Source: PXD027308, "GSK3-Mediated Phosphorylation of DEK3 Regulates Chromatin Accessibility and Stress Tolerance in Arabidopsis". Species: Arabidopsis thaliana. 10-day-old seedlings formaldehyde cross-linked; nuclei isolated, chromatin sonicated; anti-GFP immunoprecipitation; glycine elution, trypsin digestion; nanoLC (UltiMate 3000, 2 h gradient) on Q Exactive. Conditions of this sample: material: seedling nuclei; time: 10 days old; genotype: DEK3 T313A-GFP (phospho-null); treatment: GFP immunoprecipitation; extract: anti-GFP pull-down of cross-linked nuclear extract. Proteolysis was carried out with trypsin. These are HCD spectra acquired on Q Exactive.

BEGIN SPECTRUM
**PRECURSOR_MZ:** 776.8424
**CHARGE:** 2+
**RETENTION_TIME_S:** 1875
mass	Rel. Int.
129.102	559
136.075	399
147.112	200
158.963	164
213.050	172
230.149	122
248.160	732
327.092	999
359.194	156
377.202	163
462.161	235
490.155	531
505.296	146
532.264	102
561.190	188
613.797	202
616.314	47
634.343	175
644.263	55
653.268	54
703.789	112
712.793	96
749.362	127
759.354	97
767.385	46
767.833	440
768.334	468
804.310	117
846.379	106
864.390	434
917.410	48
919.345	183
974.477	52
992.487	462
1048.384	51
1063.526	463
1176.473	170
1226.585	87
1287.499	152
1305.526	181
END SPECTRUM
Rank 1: DN[Ammonia-loss]NYAKDDEKETK
Certainty: tentative
Other candidates: DNN[Ammonia-loss]YAKDDEKETK (doubtful)
Observed mass: 1551.670 Da
Annotated peaks for the leading candidate:
- b(3)+, 327.092
- y(2)+, 248.160
- y(1)-H2O+, 129.102
- b(4)+, 490.155
- precursor-NH3++, 768.334
- y(9)+, 1063.526
- y(8)+, 992.487
- precursor-H2O++, 767.833
- y(7)+, 864.390
- immonium Y, 136.075
- a(4)+, 462.161
- y(10)++, 613.797
- y(1)+, 147.112
- b(5)+, 561.190
- b(8)+, 919.345
- b(11)+, 1305.526
- y(5)+, 634.343
- b(2)+, 213.050
- b(10)+, 1176.473
- y(3)+, 377.202
- y(3)-H2O+, 359.194
- b(11)-H2O+, 1287.499
- y(4)+, 505.296
- y(6)+, 749.362
- y(2)-H2O+, 230.149
- b(7)+, 804.310
- b(12)++, 703.789
- y(7)-H2O+, 846.379
- y(9)++, 532.264
- y(10)+, 1226.585
- b(11)-H2O++, 644.263
- b(11)++, 653.268
- y(8)-H2O+, 974.477
- b(9)+, 1048.384